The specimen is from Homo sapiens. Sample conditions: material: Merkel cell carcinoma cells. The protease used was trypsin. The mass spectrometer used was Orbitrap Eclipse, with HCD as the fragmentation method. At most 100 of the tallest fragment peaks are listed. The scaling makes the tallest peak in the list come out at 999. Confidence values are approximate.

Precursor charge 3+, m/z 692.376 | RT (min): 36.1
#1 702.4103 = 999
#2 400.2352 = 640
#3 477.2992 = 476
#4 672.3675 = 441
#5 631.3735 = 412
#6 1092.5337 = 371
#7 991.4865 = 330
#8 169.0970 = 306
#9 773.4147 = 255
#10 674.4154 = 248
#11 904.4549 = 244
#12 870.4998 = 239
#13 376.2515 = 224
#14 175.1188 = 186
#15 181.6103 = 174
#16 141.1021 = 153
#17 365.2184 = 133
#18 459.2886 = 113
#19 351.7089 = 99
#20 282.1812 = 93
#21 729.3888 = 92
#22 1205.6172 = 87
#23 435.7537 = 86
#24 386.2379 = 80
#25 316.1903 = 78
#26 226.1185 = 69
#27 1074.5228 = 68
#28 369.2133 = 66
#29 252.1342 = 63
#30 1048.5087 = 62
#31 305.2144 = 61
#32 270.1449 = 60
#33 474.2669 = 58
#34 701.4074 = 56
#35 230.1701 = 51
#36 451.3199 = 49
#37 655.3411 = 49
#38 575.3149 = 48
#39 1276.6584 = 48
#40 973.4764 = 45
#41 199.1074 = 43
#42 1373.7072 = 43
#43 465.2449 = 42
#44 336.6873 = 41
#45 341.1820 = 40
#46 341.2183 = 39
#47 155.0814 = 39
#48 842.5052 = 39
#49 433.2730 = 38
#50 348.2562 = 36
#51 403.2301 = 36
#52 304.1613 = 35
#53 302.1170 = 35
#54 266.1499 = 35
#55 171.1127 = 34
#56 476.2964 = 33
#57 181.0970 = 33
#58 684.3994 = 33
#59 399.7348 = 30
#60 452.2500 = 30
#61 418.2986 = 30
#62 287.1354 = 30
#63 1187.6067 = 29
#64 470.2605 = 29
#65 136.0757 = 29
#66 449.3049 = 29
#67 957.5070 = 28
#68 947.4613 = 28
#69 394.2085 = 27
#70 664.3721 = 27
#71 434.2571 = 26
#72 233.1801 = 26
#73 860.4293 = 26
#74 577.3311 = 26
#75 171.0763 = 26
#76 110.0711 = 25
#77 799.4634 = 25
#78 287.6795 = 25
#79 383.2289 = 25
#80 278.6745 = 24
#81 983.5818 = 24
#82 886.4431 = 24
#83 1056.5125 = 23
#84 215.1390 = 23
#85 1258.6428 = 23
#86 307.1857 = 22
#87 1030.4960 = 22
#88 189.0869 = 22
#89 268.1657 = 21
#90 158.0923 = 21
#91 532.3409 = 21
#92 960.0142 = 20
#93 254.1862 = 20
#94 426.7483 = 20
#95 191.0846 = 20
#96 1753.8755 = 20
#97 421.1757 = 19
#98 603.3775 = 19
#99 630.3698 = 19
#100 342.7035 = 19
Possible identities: {"[+304.2071]-ATPGAPALTSMTPTAVER": "near certain, 99%"}
Source protein: Protein HIRA (HIRA, P54198) | Location: 575-592 | Organism: Homo sapiens
Marked peaks: 175.12: y1; 304.16: y2; 403.23: y3; 474.27: y4; 575.31: y5; 672.37: y6; 336.69: y6^2+; 773.41: y7; 904.45: y8; 991.49: y9; 1092.53: y10; 1205.62: y11; 1276.66: y12; 1373.71: y13; 376.25: b1; 477.30: b2; 631.37: b4; 702.41: b5; 799.46: b6; 870.50: b7; 983.58: b8; 158.09: y1-17; 287.14: y2-17; 655.34: y6-17; 886.44: y8-18; 973.48: y9-18; 1074.52: y10-18; 1187.61: y11-18; 1258.64: y12-18; 459.29: b2-18; 684.40: b5-18; 348.26: a1; 449.30: a2; 603.38: a4; 674.42: a5; 842.51: a7; 141.10: AP-28 internal; 155.08: PG internal; 169.10: AP internal; 171.08: TS-18 internal; 171.11: AV internal; 181.10: TP-18 internal; 189.09: TS internal; 199.11: TP internal; 215.14: LT internal; 226.12: PGA internal; 252.13: PTA-18 internal; 270.14: PTA internal; 282.18: PAL internal; 369.21: PTAV internal; 383.23: PALT internal; 394.21: PGAPA internal; 421.18: TSMT internal; 470.26: PALTS internal; 305.21: intact tag